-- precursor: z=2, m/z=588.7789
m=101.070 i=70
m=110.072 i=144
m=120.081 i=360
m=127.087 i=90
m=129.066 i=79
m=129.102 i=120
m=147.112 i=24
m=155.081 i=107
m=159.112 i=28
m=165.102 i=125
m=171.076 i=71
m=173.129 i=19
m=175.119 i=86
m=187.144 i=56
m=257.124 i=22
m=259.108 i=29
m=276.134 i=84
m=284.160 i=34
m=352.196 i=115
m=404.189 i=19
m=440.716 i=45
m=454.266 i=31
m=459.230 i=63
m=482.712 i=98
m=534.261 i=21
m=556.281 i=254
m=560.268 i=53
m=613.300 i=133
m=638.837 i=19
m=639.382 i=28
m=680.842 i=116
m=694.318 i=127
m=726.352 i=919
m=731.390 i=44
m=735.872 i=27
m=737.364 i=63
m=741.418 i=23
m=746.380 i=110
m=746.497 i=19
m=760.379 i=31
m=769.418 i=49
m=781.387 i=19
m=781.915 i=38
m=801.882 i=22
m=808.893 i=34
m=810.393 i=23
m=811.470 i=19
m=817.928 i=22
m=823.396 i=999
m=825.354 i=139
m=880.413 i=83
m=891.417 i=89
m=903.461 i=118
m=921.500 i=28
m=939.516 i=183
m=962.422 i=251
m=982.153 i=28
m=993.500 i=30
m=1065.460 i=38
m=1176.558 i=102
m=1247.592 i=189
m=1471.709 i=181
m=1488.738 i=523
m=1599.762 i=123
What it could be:
1) TLHMSTAMER | 0.90
Modifications: none
Elemental formula: C47H81N15O16S2
Calculated monoisotopic mass: 1175.5427 Da
Error: +0.5 ppm
Intensity explained: 13%
Cleavages seen: 4 of 9
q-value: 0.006
Observed mass: 1175.543 Da
Order not shown by the fragments: T1-L2, S5-E9
Annotation:
* 175.119 = y1
* 694.318 = y6
* 825.354 = y7
* 962.422 = y8
* 352.196 = b3
* 187.144 = a2
* 110.072 = imm H
Looks chimeric with: FQQIQTDSNEEIRR, charge 3, m/z 588.63; its peaks: b2 276.134, b6 746.380, y7 903.461, y10 1247.592, y12 1488.738

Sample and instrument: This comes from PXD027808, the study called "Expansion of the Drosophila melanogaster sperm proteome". The sample was prepared from Drosophila melanogaster. The sample: strain: w1118; material: sperm from seminal vesicles; time: 7 days old; medium: cornmeal medium. The digesting enzyme was trypsin. Instrument = Q Exactive.